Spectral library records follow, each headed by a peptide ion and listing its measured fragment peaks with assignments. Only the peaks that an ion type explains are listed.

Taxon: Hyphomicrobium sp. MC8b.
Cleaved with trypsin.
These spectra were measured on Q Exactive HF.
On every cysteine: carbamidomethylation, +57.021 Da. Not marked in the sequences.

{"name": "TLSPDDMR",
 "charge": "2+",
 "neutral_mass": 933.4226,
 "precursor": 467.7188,
 "data": [[720.296,14,"y6"],[633.266,12,"y5"],[536.211,9,"y4"],[421.185,10,"y3"],[415.145,3,"internal-SPDD"],[328.115,5,"internal-PDD"],[317.136,10,"y5^2"],[306.159,57,"y2"],[289.133,2,"y2-NH3"],[215.139,18,"b2"],[213.086,2,"internal-PD"],[187.144,100,"a2"],[185.092,1,"internal-SP"],[175.119,14,"y1"],[158.093,3,"y1-NH3"],[157.097,4,"internal-SP-CO"],[112.087,1,"immonium R-NH3"],[104.053,2,"immonium M"],[86.097,22,"immonium L/I"],[74.061,8,"a1"],[70.066,15,"immonium P"]]}
Conf.: 99%

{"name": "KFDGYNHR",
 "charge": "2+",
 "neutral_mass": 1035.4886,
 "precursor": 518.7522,
 "data": [[908.400,12,"y7"],[761.331,16,"y6"],[744.307,3,"y6-NH3"],[646.305,28,"y5"],[629.280,4,"y5-NH3"],[426.221,2,"y3"],[409.194,3,"y3-NH3"],[312.177,4,"y2"],[258.160,4,"b2-H2O"],[175.119,21,"y1"],[158.093,1,"y1-NH3"],[120.081,9,"immonium F"],[112.087,3,"immonium R-NH3"],[110.072,8,"immonium H"],[101.108,6,"a1"],[84.081,100,"immonium K-NH3"]]}
Conf.: 99%

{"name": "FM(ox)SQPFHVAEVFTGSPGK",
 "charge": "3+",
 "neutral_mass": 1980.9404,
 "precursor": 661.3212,
 "data": [[1091.570,6,"y11"],[992.507,20,"y10"],[974.483,4,"y10-H2O"],[792.426,6,"y8"],[693.355,20,"y7"],[681.335,6,"internal-PFHVAE"],[614.819,4,"y12^2"],[552.289,6,"internal-PFHVA"],[546.287,15,"y6"],[481.253,11,"internal-PFHV"],[445.240,6,"y5"],[427.226,5,"y5-H2O"],[388.217,7,"y4"],[382.184,11,"internal-PFH"],[301.187,100,"y3"],[295.110,17,"b2"],[283.175,15,"y3-H2O"],[231.112,18,"b2-CH4SO"],[204.135,25,"y2"],[186.123,12,"y2-H2O"],[147.113,22,"y1"]]}
Conf.: 99%